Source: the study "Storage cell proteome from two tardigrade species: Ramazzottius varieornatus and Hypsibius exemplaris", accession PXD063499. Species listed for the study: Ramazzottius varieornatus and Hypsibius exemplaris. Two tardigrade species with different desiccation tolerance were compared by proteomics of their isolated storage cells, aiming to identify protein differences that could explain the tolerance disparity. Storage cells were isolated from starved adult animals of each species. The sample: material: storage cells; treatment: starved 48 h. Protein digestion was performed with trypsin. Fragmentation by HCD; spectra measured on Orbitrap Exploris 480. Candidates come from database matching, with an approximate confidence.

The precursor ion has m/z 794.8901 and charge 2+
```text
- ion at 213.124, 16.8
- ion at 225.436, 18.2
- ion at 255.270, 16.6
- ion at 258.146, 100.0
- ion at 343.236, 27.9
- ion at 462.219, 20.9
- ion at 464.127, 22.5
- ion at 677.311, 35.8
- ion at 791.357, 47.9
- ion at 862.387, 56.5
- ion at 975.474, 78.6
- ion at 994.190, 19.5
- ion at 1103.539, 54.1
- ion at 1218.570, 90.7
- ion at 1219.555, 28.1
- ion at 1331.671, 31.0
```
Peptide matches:
* SGLIDGALANTNADEK (confidence 90%)
Modifications: none | Monoisotopic mass: 1587.7740 Da | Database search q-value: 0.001 | Source protein: Fatty acid synthase (RvY_04096-1, A0A1D1UQE0) | Protein's organism: Ramazzottius varieornatus | Residues whose order the peaks leave open: S1-L3, G6-A7, T11-N12, A13-K16
Peak annotations: 462.219 -> y4; 677.311 -> y6; 791.357 -> y7; 862.387 -> y8; 975.474 -> y9; 1103.539 -> y11; 1218.570 -> y12; 258.146 -> b3